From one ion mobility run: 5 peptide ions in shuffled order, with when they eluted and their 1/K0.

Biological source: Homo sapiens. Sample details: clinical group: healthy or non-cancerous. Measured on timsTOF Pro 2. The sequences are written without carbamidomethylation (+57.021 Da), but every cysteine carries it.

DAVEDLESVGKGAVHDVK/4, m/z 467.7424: 25.4 min, 1/K0 0.772
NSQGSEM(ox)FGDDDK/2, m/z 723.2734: 7.3 min, 1/K0 0.925
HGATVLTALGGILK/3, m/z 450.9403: 30.3 min, 1/K0 0.768
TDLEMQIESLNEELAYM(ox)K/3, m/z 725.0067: 35.1 min, 1/K0 0.902
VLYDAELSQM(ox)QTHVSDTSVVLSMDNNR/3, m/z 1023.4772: 26.4 min, 1/K0 1.171